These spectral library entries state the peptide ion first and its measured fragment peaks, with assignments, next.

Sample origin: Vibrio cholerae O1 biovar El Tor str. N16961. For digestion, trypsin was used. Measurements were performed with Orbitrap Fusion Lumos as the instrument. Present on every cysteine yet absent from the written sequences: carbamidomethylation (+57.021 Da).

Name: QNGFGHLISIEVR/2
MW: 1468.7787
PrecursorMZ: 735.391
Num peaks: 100
101.0712 30 a1+
102.0547 25 Imm-E
110.0717 76 Imm-H
120.0812 66 Imm-F
128.1067 14
129.0655 21
129.1027 90
130.0859 27
136.0759 67
143.1176 28
147.1133 53
157.1338 58
158.0922 15 y1-NH3+
159.0916 13
169.0971 13
169.1332 17
171.1128 39
173.1278 24
175.0875 13
175.1194 100 y1+
183.1127 27
183.1487 20
185.0915 14
185.1289 58
185.1647 29
187.0706 14
187.1075 19
197.1277 25
198.0870 14
199.1800 28
201.1236 52
207.1131 14
210.0250 16
211.1441 23
213.0876 13
213.1591 21
215.1387 41
225.1221 15
226.0816 16 b2-NH3+
227.1749 23
228.1341 25
229.1182 23
230.1148 15
234.1459 16
240.0979 16
240.1359 13
242.1501 21
243.1335 33
244.1663 15
251.1497 13
254.1503 22
258.1090 21
258.1433 17
268.1646 16
274.1879 51 y2+
277.1566 13
288.2041 13
338.1485 13
371.1901 15
413.2426 13
483.7876 15 y8++
502.3260 13
589.2942 13
596.2627 19
603.3500 48 y5+
624.2593 25 b6-NH3+
671.3512 36
716.4308 65 y6+
717.3940 22
717.8749 13
718.3701 19
726.3986 52 prec-H2O++
726.8885 67 prec-NH3++
737.3356 18 b7-NH3+
759.4271 16
797.9216 18
800.3693 22
829.5240 60 y7+
830.4924 23
850.4241 14 b8-NH3+
855.4435 29
886.4841 14
887.4860 30
913.4530 18
928.4389 13
944.4990 17
956.5103 22
957.5059 28
958.5280 41
966.5718 31 y8+
973.6517 14
1023.5934 41 y9+
1052.4962 13
1059.5286 20
1085.5515 21
1106.5338 13
1156.5540 13
1170.6367 15
1173.5767 35
1227.6592 21
Confidence: 0.90

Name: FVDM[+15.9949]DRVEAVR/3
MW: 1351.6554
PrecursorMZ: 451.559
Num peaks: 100
101.0710 2
102.0551 2 Imm-E
103.0546 1
104.0530 2 Imm-M
110.0716 14
112.0872 2 Imm-R-NH3
120.0810 100 Imm-F
129.1025 17
130.0868 4
133.0434 1
136.0758 6
143.1179 2
147.1133 5
155.0943 1
157.1333 2
158.0925 4 y1-NH3+
173.1277 3
175.0903 3
175.1191 20 y1+
178.3581 3
182.0446 2
183.1138 2
185.1662 2
197.1283 2
200.1396 1
201.1239 2
203.0849 2
215.1036 1 int. VD
215.1390 2
219.1493 46 a2+
231.1140 4
244.1651 2
246.1267 3
247.1445 5 b2+
249.0980 2
255.1113 1
257.1617 2 y2-NH3+
266.1248 3
274.1878 2 y2+
284.1698 1
288.2018 2
297.1190 2
298.1020 2
304.1296 2
315.1314 3
345.2244 6 y3+
346.7146 3
362.1722 1 b3+
365.2226 12 y6++
377.1548 2
380.1913 2
422.7336 4 y7++
424.1907 2
442.7706 1
443.2524 4
456.2533 1 y4-H2O+
464.2544 20 y8-CH4SO++
474.2683 4 y4+
485.7552 1
486.2641 5
489.3418 2
496.2535 14 y8++
513.2565 4
514.2966 3
521.7675 84 y9-CH4SO++
544.7628 2 y9-H2O++
545.2545 4 y9-NH3++
545.3406 2
547.3119 2
553.7667 61 y9++
555.3627 1
558.7610 2
571.3019 39 y10-CH4SO++
573.3353 5 y5+
588.4069 3
594.2997 2 y10-H2O++
603.3005 28 y10++
628.3396 3
633.3727 2
646.3957 2
656.2665 2
660.3776 6
661.3719 3
674.3808 6
684.3574 1
698.3143 3
701.4920 3
762.3073 1
769.3499 2
772.5254 3
773.4565 4
790.4304 2
802.3342 4
803.3514 2
827.4421 4 y7-NH3+
833.3434 2
840.4105 1
868.4101 3
932.4171 2
967.4829 1
Confidence: 0.99

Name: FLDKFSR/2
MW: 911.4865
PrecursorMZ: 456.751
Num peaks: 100
101.0711 4
102.0554 4
110.0716 11
112.0757 6
120.0811 63 Imm-F
129.0661 5
129.1025 19
130.0869 4
131.0817 3
136.0759 8
139.0869 3
141.0663 6
143.1181 3
147.1131 7
157.0971 9
158.0925 4 y1-NH3+
159.0764 9
159.0920 9
169.1339 9
173.1286 2
175.1192 26 y1+
183.1132 5
185.0912 4
185.1652 3
187.0708 3
187.1080 3
187.1444 3
197.1287 17
199.1086 4
199.1802 4
200.1402 6
201.1236 5
204.1346 3
209.0930 3
215.1393 5
221.0952 12
224.1400 5
225.1228 7
226.1192 7
228.1346 7
229.1171 5
233.1652 51 a2+
243.1347 3
244.1301 5 b4-NH3++
249.0909 15
252.1355 3
261.1599 9 b2+
262.1517 6 y2+
269.1594 4 y4++
272.1342 3
289.1624 4
305.1625 5
310.1766 7
315.1664 3
322.1877 100
326.6749 8 y5++
333.1670 6
340.1513 3
344.1602 2
354.6761 3
357.1724 6
366.6695 3
374.2106 3 y6-H2O++
374.6808 4
376.1861 3 b3+
383.2170 17 y6++
402.1868 3
402.2471 10
404.2155 3
409.2195 22 y3+
416.2046 7
421.2108 4
425.2104 2
437.2149 25
439.2019 6
471.1979 12
501.3153 3
505.2370 5
510.2689 3
513.7437 3
534.2339 3
537.3157 31 y4+
539.2899 5
552.2415 61
556.2523 6
562.2283 3
616.3391 5
634.3223 4 b5-NH3+
635.3191 7 y5-NH3+
644.3689 3
651.3237 7
652.3419 85 y5+
665.3258 60
675.3114 2
691.3103 2
725.3712 7
748.3654 5
765.4280 19 y6+
766.3716 21
776.3574 28
Confidence: 0.99